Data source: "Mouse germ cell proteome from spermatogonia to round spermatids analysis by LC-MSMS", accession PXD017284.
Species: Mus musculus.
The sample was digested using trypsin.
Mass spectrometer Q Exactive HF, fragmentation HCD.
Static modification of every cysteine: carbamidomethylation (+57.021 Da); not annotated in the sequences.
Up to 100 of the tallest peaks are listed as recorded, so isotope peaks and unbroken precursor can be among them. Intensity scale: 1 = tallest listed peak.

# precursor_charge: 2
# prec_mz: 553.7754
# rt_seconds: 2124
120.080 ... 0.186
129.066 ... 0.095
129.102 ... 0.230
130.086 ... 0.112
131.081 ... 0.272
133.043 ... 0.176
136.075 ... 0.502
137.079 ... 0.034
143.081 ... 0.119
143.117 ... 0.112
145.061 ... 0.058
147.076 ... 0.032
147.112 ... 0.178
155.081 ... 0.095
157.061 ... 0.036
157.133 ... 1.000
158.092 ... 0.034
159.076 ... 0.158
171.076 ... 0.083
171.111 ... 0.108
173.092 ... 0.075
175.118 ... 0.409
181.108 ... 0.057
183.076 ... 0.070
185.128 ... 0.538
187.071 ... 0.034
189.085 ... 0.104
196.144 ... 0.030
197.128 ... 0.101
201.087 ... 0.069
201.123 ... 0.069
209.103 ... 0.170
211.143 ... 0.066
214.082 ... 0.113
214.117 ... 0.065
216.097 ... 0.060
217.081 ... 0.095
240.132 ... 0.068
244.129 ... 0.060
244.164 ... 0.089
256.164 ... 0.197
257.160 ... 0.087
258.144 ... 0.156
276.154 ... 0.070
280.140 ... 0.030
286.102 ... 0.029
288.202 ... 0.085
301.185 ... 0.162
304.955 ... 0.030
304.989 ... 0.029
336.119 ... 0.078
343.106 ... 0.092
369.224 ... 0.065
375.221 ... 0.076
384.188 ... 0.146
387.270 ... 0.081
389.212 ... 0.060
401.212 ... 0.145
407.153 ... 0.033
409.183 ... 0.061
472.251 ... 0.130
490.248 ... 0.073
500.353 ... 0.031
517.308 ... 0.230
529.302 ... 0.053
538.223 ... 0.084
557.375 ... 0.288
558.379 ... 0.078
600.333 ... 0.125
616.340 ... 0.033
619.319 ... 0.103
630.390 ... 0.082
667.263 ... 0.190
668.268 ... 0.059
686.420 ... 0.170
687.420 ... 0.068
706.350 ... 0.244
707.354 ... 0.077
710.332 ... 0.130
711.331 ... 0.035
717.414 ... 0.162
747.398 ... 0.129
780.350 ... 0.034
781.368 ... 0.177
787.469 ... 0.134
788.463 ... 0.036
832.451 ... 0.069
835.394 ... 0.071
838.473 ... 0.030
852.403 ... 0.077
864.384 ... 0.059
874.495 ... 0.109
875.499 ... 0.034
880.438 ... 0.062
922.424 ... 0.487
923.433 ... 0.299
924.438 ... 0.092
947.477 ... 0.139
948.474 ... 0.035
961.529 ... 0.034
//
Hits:
1. AISESFAPER, probability 99%
Elemental formula: C48H75N13O17 | Error: -3.7 ppm | Organism: Mus musculus | Measured neutral mass: 1105.536 Da | Order not fixed by the main ion series: A1-I2, E4-S5, P8-E9
Ions assigned:
ion	m/z
imm. F	120.080
a2+	157.133
y1-NH3+	158.092
y1+	175.118
b2+	185.128
a3+	244.164
y3-NH3+	384.188
y3+	401.212
y4+	472.251
y5+	619.319
y7+	835.394
y8+	922.424
y8+ isotope	923.433
y8+ 2nd isotope	924.438